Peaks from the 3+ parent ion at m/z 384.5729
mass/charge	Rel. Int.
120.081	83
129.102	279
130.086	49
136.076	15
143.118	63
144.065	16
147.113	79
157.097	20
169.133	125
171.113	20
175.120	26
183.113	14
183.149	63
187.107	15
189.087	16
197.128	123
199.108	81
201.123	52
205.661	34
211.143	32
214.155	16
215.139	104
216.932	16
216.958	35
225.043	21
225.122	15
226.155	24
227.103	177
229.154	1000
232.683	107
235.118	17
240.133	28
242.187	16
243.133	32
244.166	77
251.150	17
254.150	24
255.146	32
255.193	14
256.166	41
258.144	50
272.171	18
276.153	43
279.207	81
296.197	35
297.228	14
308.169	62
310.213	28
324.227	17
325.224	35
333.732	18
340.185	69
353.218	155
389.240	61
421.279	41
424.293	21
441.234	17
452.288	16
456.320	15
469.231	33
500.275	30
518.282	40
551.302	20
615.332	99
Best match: LKPVVPELEK
Estimated probability: 0.90
Modified residues: none; Elemental formula: C54H94N12O15; Calculated monoisotopic mass: 1150.6962 Da; Explained intensity: 22%; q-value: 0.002; Stretches of unproven order: L1-K2, P3-V5
Matched peaks:
y1 +K: 147.11
y2 +E: 276.15
y3 +L: 389.24
y4 +E: 518.28
y5 +P: 615.33
y5^2+: 308.17
b2 +LK: 242.19
y1-H2O: 129.10
y1-NH3: 130.09
y2-H2O: 258.14
y4-H2O: 500.28
b4-NH3: 421.28
b4-NH3^2+: 211.14

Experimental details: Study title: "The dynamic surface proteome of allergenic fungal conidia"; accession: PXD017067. The protease here was trypsin. Analysis was carried out on Q Exactive.